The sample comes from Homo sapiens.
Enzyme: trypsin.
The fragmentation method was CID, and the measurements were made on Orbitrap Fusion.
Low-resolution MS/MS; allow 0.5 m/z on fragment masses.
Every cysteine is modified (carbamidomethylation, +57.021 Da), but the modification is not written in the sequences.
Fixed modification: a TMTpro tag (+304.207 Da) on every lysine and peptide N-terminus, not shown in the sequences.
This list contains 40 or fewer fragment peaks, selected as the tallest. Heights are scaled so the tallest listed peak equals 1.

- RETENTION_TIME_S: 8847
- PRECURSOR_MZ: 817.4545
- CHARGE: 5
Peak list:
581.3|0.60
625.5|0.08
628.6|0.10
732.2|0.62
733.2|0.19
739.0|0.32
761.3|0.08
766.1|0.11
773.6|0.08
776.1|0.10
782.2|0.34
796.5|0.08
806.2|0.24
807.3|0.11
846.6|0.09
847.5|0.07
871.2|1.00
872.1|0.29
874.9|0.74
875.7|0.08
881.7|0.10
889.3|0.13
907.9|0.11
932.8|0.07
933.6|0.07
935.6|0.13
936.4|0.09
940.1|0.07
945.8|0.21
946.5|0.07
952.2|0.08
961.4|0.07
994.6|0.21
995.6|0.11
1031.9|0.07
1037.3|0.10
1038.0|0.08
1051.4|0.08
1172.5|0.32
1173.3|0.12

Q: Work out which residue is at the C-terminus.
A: Arginine, symbol R.

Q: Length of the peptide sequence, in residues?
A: Residue count: 29.

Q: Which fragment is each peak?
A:
628.6	y8²⁺
871.2	y12²⁺
935.6	y13²⁺ +E
1037.3	y24³⁺
1051.4	b15²⁺
1172.5	b17²⁺ +LE
946.5	a5

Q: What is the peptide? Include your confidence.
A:
* WELLQQM(ox)NVGTRPINLEPIFQGYIDSLKR: very strong

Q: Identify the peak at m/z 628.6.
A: The ion observed at m/z 628.6 is y8²⁺. It represents the last 8 residues (GYIDSLKR), charge 2+.

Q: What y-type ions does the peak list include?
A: y8, y12, y13 and y24.

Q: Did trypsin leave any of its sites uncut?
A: 1 skipped, after K28.

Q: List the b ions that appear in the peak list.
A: b15 and b17.